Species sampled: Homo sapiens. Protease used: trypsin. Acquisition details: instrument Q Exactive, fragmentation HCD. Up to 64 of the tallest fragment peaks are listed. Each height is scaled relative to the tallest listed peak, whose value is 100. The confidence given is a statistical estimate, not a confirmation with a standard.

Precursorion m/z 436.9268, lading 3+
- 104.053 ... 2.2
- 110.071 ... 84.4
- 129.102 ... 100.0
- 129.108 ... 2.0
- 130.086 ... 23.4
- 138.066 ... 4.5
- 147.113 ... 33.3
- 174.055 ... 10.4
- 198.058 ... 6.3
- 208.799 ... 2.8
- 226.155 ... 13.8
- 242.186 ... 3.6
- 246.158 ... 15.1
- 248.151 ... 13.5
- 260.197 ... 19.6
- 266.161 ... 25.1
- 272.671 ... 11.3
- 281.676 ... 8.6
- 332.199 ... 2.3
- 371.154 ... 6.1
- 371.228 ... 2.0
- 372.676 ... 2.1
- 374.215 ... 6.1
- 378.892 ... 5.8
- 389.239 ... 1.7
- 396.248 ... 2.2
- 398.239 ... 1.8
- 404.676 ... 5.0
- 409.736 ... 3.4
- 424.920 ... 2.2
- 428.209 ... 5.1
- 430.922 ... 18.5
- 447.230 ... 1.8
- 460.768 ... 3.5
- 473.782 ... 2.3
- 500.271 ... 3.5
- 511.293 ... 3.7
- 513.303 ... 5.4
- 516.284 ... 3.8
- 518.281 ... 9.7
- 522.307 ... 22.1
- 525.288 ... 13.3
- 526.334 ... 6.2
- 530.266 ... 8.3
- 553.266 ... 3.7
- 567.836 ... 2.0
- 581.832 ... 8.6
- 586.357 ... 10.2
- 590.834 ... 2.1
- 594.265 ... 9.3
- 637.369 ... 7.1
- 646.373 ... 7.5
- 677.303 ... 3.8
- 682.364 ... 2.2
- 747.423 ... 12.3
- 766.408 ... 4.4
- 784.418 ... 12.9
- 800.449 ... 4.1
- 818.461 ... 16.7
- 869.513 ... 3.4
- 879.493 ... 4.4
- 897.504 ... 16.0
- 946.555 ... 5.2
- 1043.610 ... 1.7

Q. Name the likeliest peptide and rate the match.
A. HKPKATKEQ(+0.98)LK
Probability correct: 0.99

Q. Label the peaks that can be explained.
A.
- Imm-H, 110.071
- y1-H2O, 129.102
- y1-NH3, 130.086
- y1, 147.113
- internal KP, 226.155
- y2-H2O, 242.186
- b4++, 246.158
- b2-H2O, 248.151
- y2, 260.197
- b2, 266.161
- b5-H2O++, 272.671
- b5++, 281.676
- b6++, 332.199
- y3-H2O, 371.228
- y6++, 374.215
- y3, 389.239
- b7++, 396.248
- internal PKAT, 398.239
- y7++, 409.736
- parent-H2O+++, 430.922
- b8++, 460.768
- y8++, 473.782
- y4-H2O, 500.271
- y9-H2O++, 513.303
- b9-H2O++, 516.284
- y4, 518.281
- y9++, 522.307
- b9++, 525.288
- internal PKATK, 526.334
- b10++, 581.832
- y10++, 586.357
- y5, 646.373
- y6, 747.423
- y7-H2O, 800.449
- y7, 818.461
- y8, 946.555
- y9, 1043.610

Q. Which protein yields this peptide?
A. Albumin (ALB, P02768), residues 559 to 569.

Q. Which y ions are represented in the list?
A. y1, y2, y3, y4, y5, y6, y7, y8, y9 and y10.

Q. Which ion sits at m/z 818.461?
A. The peak at m/z 818.461 comes from y7, that is, the last 7 residues (ATKEQLK), charge 1+.

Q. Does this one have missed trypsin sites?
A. 2 missed, following K4 and K7.